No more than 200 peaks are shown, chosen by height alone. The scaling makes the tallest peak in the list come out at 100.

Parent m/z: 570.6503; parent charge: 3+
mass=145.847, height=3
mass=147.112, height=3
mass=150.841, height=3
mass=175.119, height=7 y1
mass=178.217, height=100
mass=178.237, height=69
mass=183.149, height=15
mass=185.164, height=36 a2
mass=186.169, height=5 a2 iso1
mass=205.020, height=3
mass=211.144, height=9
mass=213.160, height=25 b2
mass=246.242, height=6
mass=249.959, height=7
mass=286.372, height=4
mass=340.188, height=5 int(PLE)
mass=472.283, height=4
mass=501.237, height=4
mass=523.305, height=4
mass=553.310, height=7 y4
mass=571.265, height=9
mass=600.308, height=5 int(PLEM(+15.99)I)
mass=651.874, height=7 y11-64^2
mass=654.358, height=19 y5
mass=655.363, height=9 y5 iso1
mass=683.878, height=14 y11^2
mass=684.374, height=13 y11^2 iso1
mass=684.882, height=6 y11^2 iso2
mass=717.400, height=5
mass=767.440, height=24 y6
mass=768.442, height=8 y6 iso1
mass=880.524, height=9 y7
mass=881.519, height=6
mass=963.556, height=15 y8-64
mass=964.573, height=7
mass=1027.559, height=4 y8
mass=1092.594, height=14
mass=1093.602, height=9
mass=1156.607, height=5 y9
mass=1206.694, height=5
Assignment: VIMPLEM(+15.99)ILTSYKR
Probability: 99%
Precursor error: +2.0 ppm
Matched intensity: 43%
Measured neutral mass: 1708.929 Da

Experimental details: Organism of origin: Arabidopsis thaliana. Digestion of the proteins employed trypsin. Ion dissociation was performed by HCD.